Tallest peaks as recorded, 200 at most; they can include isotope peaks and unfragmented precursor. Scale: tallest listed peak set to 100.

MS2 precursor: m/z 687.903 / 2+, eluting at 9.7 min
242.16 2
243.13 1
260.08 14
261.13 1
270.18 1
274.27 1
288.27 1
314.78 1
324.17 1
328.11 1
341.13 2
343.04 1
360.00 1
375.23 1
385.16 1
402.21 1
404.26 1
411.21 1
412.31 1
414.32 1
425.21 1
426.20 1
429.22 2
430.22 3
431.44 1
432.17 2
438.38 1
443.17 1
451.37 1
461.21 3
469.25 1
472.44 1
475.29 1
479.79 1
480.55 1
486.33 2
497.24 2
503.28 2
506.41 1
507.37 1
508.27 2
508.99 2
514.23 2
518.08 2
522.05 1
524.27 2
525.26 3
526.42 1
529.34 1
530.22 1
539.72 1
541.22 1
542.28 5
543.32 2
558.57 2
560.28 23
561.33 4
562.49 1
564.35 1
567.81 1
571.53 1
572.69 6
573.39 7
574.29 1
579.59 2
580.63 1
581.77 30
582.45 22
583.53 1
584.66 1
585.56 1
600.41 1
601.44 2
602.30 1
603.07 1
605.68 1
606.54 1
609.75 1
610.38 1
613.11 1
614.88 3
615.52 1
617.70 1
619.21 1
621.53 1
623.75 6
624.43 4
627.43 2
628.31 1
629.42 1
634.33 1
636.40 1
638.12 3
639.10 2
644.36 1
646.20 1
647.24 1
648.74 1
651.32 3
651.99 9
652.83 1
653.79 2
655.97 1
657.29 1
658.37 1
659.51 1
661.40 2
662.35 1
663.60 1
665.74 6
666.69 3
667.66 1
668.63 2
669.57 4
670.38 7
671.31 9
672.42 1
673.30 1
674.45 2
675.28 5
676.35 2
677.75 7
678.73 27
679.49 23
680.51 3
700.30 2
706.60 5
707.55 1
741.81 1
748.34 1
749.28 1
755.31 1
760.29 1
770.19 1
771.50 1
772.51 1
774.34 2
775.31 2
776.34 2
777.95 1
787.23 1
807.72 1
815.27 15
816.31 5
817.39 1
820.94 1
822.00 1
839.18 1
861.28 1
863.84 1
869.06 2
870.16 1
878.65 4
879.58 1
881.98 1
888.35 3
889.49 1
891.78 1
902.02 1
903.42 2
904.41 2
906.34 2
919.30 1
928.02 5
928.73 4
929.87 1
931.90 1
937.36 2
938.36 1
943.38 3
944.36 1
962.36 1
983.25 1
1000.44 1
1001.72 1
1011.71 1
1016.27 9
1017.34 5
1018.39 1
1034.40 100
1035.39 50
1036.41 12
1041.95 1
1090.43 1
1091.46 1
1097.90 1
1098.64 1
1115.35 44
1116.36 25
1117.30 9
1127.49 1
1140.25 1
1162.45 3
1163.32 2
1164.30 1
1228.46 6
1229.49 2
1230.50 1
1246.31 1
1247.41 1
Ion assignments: 260.08 [y2], 542.28 [y5-H2O], 560.28 [y5], 561.33 [y5 isotope], 581.77 [y10++], 675.28 [y6], 676.35 [y6 isotope], 678.73 [precursor-H2O++], 815.27 [b7], 816.31 [b7 isotope], 937.36 [y8], 938.36 [y8 isotope], 943.38 [b8], 944.36 [b8 isotope], 1016.27 [y9-H2O], 1034.40 [y9], 1035.39 [y9 isotope], 1115.35 [b10], 1116.36 [b10 isotope], 1162.45 [y10], 1163.32 [y10 isotope], 1228.46 [b11], 1229.49 [b11 isotope]
Suggested sequence: VLKPYVDKGDIK - confident
Elemental formula: C64H107N15O18
Monoisotopic mass: 1373.7919 Da
Share of listed intensity explained: 53%
From protein: D-xylose-binding periplasmic protein (xylF, A0A1C0XEN6)
Protein positions: 174-185
Measured neutral mass: 1373.791 Da
Order not fixed by the main ion series: V1-L2, Y5-V6, G9-D10

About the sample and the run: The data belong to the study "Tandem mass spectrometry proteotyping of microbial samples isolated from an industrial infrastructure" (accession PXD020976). Cleavage enzyme: trypsin. The data come from LTQ Orbitrap. Expect fragment mass errors of up to 0.5 m/z.